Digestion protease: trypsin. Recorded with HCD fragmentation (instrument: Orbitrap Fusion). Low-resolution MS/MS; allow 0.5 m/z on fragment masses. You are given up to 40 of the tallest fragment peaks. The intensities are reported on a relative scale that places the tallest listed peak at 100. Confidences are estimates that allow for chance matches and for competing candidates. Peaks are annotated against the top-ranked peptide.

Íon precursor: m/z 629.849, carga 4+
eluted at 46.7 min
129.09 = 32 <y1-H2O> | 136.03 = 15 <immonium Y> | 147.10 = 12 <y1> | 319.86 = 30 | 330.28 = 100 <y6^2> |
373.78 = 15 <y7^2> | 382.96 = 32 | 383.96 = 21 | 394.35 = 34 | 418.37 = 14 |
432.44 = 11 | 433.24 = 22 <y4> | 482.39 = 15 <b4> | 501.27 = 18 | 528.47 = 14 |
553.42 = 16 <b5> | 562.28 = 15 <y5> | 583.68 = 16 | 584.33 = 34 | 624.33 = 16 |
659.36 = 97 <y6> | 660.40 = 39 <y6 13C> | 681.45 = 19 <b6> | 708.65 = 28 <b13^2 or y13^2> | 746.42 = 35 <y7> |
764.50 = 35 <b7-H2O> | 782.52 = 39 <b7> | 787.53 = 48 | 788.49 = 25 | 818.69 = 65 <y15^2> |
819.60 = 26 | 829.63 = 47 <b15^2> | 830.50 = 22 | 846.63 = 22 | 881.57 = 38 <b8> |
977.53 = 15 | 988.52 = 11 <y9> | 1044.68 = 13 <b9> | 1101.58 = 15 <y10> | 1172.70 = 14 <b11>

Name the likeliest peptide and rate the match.
IRVIAQTVYGAKDIELSPEAQSK
Est. probability: 99%
Close rivals: none close

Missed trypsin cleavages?
The sequence shows 2: after R2 and K12.

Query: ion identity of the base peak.
Assignment for m/z 330.28: y6^2, i.e. the last 6 residues (PEAQSK), charge 2+.